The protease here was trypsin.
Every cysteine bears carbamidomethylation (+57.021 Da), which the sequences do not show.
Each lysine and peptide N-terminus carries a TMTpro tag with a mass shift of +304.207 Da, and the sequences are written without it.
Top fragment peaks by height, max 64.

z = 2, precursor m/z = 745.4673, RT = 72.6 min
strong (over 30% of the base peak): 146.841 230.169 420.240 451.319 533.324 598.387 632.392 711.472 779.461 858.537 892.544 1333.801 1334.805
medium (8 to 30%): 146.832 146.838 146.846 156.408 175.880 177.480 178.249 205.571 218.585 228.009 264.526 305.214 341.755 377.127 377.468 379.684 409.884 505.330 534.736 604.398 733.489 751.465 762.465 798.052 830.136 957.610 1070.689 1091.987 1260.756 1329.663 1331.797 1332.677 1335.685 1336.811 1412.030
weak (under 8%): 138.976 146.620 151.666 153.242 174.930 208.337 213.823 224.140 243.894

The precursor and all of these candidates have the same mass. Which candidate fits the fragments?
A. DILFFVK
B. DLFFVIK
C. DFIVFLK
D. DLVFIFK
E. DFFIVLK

Option D. b and y ions with a match: 5 for A, 5 for B, 5 for C, 11 for D and 3 for E.

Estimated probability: 0.99
Assigned peaks: 451.319 is y(1); 598.387 is y(2); 711.472 is y(3); 858.537 is y(4); 957.610 is y(5); 1070.689 is y(6); 420.240 is b(1); 533.324 is b(2); 632.392 is b(3); 779.461 is b(4); 892.544 is b(5); 505.330 is a(2); 604.398 is a(3); 751.465 is a(4); 305.214 is cleaved tag